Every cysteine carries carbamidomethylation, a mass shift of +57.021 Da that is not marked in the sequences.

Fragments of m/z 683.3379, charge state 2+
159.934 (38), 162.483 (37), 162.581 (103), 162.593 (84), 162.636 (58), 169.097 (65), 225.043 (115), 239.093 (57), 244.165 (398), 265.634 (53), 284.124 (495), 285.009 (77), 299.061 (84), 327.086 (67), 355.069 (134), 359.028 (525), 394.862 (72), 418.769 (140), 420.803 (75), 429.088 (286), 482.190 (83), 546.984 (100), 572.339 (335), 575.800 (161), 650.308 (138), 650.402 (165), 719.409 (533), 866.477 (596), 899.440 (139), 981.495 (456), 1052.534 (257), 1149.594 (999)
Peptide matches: {"ESPADFFSQLPK": 0.99}
Mods: none; Monoisotopic mass: 1364.6612 Da; Mass error: +0.0 ppm; Matched intensity: 61%; Protein: Protein transport protein Sec31A (sec31b, A0A6P6QEG9); Location: 547-558; Precursor neutral mass: 1364.661 Da; Order not fixed by the main ion series: E1-S2, S8-L10, P11-K12
What each peak is: 169.097: PA internal | 244.165: y2 | 284.124: PAD internal | 482.190: b5-H2O | 572.339: y5 | 719.409: y6 | 866.477: y7 | 981.495: y8 | 1052.534: y9 | 1149.594: y10

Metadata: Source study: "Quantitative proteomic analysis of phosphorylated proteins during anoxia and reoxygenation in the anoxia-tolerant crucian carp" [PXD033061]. The sample analysed here came from Carassius carassius. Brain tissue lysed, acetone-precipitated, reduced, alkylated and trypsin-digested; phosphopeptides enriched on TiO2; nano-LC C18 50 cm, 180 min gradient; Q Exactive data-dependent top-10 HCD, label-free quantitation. Sample conditions: material: brain; extract: phosphopeptides (TiO2 enrichment). Proteolysis: trypsin. Instrument used: Q Exactive.